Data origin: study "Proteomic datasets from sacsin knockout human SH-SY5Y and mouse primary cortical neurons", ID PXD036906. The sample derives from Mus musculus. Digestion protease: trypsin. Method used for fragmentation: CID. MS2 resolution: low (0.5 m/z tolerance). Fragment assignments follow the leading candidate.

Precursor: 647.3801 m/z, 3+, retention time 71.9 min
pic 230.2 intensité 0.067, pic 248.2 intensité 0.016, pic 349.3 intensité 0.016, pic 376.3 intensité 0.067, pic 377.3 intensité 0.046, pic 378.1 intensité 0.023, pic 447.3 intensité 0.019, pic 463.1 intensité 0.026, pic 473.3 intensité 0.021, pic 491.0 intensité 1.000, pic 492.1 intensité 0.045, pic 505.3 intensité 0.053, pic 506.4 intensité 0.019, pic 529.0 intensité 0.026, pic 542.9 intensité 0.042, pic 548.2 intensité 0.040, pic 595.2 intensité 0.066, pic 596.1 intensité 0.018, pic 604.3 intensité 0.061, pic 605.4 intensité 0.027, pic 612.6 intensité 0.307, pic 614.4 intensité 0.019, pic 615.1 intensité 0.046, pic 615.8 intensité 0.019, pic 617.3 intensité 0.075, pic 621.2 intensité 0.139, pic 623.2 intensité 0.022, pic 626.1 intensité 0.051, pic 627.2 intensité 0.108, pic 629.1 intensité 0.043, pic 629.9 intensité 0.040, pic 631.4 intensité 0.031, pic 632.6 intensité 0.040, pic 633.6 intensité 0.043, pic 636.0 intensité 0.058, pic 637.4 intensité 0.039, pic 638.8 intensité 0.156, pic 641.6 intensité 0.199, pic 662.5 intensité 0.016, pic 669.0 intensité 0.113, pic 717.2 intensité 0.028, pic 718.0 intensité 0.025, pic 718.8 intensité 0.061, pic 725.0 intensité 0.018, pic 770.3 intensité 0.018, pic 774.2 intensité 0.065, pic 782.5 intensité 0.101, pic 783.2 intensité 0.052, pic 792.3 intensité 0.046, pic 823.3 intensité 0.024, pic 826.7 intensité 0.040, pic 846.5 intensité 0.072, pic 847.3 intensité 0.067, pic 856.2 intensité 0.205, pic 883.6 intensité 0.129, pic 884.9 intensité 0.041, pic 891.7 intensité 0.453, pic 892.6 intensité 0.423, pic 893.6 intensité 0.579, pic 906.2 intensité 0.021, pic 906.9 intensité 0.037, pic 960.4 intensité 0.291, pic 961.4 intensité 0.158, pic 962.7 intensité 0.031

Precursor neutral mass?
That works out to 1939.118 Da: (m/z − 1.00728) × 3.

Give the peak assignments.
376.3 [y1], 893.6 [y3], 491.0 [y4++], 612.6 [y6++], 669.0 [y7++], 782.5 [y9++], 505.3 [b2], 960.4 [b6], 641.6 [precursor-H2O+++], 506.4 [b2 isotope], 961.4 [b6 isotope]

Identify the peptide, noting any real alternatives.
[+229.1629]-FQVLQDSC[+57.0215]K[+229.1629]K[+229.1629] - confident, 99%

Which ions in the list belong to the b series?
b2 and b6.

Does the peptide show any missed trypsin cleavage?
Yes, 1; the enzyme did not cut after K9.